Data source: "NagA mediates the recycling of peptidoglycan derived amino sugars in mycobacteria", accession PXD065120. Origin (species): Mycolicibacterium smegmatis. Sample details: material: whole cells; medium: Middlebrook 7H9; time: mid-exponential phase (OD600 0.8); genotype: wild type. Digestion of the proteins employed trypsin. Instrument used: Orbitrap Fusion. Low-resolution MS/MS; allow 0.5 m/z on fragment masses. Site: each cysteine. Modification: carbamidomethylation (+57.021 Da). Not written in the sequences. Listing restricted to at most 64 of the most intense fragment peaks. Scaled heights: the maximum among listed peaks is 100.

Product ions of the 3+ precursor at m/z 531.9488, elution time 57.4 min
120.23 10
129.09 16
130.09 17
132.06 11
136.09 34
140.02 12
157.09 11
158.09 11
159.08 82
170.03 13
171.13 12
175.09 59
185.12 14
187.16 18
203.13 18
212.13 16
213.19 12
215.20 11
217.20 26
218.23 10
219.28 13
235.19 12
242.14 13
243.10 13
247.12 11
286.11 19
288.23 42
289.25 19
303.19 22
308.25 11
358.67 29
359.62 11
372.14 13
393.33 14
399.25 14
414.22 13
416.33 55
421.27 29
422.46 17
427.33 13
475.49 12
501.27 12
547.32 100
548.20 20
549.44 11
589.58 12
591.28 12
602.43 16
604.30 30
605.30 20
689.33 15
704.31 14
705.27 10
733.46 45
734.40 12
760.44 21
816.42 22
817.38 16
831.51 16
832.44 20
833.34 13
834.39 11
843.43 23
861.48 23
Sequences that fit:
* LGIHPGGGATWMLQR [firm]
Modifications: none; Calculated mass: 1592.8246 Da; Matched intensity: 46%; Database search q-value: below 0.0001; Taxon: Mycolicibacterium smegmatis
Explained peaks: 157.09 (y1-H2O), 159.08 (immonium W), 175.09 (y1), 288.23 (b6^2), 303.19 (y2), 399.25 (y3-NH3), 416.33 (y3), 421.27 (b4), 547.32 (y4), 548.20 (y4 M+1), 689.33 (b8), 733.46 (y5), 734.40 (y5 M+1), 760.44 (b9), 816.42 (y6-H2O), 843.43 (b10-H2O), 861.48 (b10)